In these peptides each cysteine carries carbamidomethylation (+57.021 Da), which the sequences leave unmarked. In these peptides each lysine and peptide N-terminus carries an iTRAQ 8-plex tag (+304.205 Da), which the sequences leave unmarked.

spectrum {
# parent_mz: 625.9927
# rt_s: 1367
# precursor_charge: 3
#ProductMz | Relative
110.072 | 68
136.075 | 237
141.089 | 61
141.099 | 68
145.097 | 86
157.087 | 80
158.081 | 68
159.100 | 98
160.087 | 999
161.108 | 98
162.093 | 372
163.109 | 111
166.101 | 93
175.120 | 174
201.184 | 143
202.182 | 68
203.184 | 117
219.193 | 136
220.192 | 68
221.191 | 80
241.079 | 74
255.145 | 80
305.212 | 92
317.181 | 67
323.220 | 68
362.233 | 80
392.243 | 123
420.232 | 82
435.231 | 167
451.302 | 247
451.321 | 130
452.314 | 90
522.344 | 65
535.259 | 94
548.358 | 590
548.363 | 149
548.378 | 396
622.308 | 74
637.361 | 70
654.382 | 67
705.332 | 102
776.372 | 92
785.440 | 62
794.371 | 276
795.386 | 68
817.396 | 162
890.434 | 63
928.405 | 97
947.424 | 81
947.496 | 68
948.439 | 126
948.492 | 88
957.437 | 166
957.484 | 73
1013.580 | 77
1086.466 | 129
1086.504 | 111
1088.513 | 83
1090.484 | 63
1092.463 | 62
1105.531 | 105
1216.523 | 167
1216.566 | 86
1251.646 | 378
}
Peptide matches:
1) SEGSEYEEIPK: 50%
2) SEGSEYEELPK: 50%
Precursor neutral mass: 1874.956 Da
Identified fragments (top candidate):
451.321	y1+
548.378	y2+
392.243	b1+
794.371	b5+
957.437	b6+
1086.504	b7+
776.372	b5-H2O+
136.075	imm. Y
305.212	intact tag

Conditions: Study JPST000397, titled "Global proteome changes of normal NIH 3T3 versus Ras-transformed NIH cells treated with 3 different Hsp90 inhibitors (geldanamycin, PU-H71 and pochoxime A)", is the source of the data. Sample source (organism): Mus musculus. Conditions of this sample: material: cultured fibroblast cells; time: 24 h treatment; medium: DMEM with 10% fetal bovine serum; mixed in run: normal NIH-3T3 and Ras-transformed NIH-3T3 cells treated with vehicle (DMSO), geldanamycin, PU-H71 or pochoxime A. Peptides were produced with trypsin as the protease. Recorded on TripleTOF 5600.